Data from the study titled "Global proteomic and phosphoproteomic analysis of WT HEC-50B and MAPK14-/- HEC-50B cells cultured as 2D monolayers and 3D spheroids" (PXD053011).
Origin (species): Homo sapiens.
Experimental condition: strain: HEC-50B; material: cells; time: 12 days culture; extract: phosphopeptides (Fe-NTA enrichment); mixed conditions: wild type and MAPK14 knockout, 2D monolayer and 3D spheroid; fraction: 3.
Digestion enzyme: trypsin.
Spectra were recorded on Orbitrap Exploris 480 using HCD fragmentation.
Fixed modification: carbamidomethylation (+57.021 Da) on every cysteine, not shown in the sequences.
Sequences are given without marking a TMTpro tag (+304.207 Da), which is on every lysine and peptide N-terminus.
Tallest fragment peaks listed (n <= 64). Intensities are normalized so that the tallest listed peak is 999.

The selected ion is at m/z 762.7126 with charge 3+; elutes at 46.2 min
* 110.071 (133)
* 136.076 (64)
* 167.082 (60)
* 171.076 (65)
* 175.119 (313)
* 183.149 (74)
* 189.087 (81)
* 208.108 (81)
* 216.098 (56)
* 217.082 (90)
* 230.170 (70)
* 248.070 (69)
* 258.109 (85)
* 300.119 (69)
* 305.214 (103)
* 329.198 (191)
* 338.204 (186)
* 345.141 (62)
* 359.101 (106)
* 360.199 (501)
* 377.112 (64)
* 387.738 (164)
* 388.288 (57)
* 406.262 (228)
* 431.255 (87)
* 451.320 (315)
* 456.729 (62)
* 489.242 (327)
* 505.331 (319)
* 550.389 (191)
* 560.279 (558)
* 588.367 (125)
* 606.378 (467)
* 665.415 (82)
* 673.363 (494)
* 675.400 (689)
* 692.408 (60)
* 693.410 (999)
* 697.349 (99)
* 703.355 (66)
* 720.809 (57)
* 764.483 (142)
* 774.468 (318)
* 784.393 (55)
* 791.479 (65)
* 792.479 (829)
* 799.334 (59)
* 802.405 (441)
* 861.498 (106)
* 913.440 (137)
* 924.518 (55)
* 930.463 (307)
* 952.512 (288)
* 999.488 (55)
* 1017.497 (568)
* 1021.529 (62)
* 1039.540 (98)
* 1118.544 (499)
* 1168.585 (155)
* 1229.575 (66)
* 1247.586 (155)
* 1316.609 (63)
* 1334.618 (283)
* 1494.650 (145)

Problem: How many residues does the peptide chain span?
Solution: Length: 18 residues.

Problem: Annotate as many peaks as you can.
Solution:
171.076,int(TS-H2O)
175.119,y_1+
189.087,int(TS)
216.098,int(SQ)
217.082,int(SE)
248.070,int(CS)
258.109,int(QE)
305.214,whole tag
345.141,int(SQE)
359.101,int(CSE-H2O)
360.199,y_3+
377.112,int(CSE)
406.262,b_1+
456.729,y_8-H2O++
489.242,y_4+
505.331,b_2+
560.279,y_5+
588.367,b_3-H2O+
606.378,b_3+
665.415,a_4+
673.363,y_6+
675.400,b_4-H2O+
693.410,b_4+
764.483,a_5+
774.468,b_5-H2O+
784.393,y_7-H2O+
792.479,b_5+
802.405,y_7+
913.440,y_8-NH3+
924.518,a_6+
930.463,y_8+
952.512,b_6+
999.488,y_9-H2O+
1017.497,y_9+
1021.529,b_7-H2O+
1039.540,b_7+
1118.544,y_10+
1168.585,b_8+
1229.575,y_11-H2O+
1247.586,y_11+
1316.609,y_12-H2O+
1334.618,y_12+
1494.650,y_13+

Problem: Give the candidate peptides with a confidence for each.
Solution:
- TVTSVCSETSQELAEGQR | 0.99

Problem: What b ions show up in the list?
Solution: b1, b2, b3, b4, b5, b6, b7 and b8.

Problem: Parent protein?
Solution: PDZ and LIM domain protein 5 (PDLIM5, Q96HC4), residues 208 to 225.

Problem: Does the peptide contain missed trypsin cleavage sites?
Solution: None.